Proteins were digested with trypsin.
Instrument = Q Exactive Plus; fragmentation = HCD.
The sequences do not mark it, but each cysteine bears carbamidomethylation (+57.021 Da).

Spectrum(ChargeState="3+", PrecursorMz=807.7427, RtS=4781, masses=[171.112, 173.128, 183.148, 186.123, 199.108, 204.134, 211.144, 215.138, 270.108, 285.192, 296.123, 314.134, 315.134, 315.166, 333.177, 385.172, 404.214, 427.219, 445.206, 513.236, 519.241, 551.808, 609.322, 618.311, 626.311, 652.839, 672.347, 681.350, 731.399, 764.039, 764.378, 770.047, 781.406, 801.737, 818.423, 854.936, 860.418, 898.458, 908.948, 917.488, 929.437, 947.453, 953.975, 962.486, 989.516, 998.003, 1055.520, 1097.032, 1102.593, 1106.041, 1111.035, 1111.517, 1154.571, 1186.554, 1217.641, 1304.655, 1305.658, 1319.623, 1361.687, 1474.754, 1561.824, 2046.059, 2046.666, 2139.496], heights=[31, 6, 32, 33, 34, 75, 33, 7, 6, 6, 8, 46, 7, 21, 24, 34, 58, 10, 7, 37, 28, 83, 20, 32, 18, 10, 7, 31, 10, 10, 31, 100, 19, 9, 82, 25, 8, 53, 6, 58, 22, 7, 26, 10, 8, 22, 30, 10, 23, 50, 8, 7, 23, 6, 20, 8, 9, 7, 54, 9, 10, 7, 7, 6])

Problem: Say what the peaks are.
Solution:
y23+++ 770.047
y11++ 551.808
y8 818.423
y2 204.134
y4 404.214
y9 917.488
y14 1361.687
y18++ 898.458
y22++ 1106.041
int PTD 314.134
int PT 199.108
int PTDA 385.172
y2-H2O 186.123
b2 211.144
y6 618.311
a2 183.148
y14++ 681.350
int IG 171.112
y21++ 1055.520
y5 519.241
y19-NH3++ 953.975
y17++ 854.936
y3 333.177
y23++ 1154.571
b9-H2O 929.437
y20++ 998.003
y3-H2O 315.166
y12++ 609.322
y12 1217.641
y16++ 781.406
b6 626.311
y7 731.399
y22-H2O++ 1097.032
y19++ 962.486
y16 1561.824
b4 427.219
y13++ 652.839
y13 M+1 1305.658
y15 1474.754
precursor-H2O+++ 801.737
int PTD-H2O 296.123
y13 1304.655
b8 860.418
y14-H2O++ 672.347
b9 947.453
b13 1319.623
int GKV 285.192

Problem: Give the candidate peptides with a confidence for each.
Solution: IPTDAQSFSIGSDGKVSIVDAEGK - 0.99